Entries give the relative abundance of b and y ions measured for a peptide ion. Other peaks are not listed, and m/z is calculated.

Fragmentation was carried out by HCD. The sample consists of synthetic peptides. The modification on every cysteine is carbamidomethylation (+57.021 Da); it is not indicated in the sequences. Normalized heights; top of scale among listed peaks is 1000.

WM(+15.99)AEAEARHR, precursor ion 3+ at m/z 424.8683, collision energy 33
(175.119 m/z, 520) <y1>,
(270.162 m/z, 453) <y4^2+>,
(312.178 m/z, 120) <y2>,
(334.122 m/z, 40) <b2>,
(334.683 m/z, 27) <y5^2+>,
(370.202 m/z, 307) <y6^2+>,
(434.723 m/z, 253) <y7^2+>,
(470.241 m/z, 1000) <y8^2+>,
(543.759 m/z, 427) <y9^2+>,
(668.359 m/z, 13) <y5>,
(739.396 m/z, 27) <y6>

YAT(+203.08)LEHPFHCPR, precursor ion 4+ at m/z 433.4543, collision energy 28
(175.119 m/z, 40) <y1>,
(235.108 m/z, 340) <b2>,
(272.172 m/z, 90) <y2>,
(285.134 m/z, 90) <y4^2+>,
(358.668 m/z, 10) <y5^2+>,
(398.194 m/z, 10) <y9^3+>,
(407.195 m/z, 290) <y6^2+>,
(432.202 m/z, 160) <y3>,
(475.724 m/z, 360) <y7^2+>,
(540.246 m/z, 130) <y8^2+>,
(569.261 m/z, 180) <y4>,
(596.788 m/z, 240) <y9^2+>,
(716.330 m/z, 120) <y5>,
(813.382 m/z, 1000) <y6>,
(950.441 m/z, 80) <y7>,
(1079.484 m/z, 50) <y8>

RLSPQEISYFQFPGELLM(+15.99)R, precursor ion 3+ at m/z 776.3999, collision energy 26
(175.119 m/z, 20) <y1>,
(322.154 m/z, 20) <y2>,
(356.193 m/z, 30) <b6^2+>,
(357.224 m/z, 40) <b3>,
(412.735 m/z, 40) <b7^2+>,
(416.223 m/z, 500) <y7^2+>,
(435.238 m/z, 30) <y3>,
(456.251 m/z, 60) <b8^2+>,
(489.758 m/z, 150) <y8^2+>,
(537.783 m/z, 30) <b9^2+>,
(548.323 m/z, 50) <y4>,
(553.787 m/z, 10) <y9^2+>,
(582.336 m/z, 40) <b5>,
(611.317 m/z, 90) <b10^2+>,
(627.321 m/z, 20) <y10^2+>,
(675.346 m/z, 80) <b11^2+>,
(677.365 m/z, 30) <y5>,
(711.378 m/z, 120) <b6>,
(734.387 m/z, 90) <y6>,
(748.880 m/z, 210) <b12^2+>,
(824.462 m/z, 160) <b7>,
(831.439 m/z, 1000) <y7>,
(911.495 m/z, 150) <b8>,
(978.508 m/z, 270) <y8>,
(1074.558 m/z, 300) <b9>,
(1106.566 m/z, 120) <y9>,
(1221.626 m/z, 100) <b10>,
(1253.635 m/z, 50) <y10>,
(1349.685 m/z, 160) <b11>,
(1416.698 m/z, 10) <y11>,
(1496.753 m/z, 130) <b12>,
(1503.730 m/z, 20) <y12>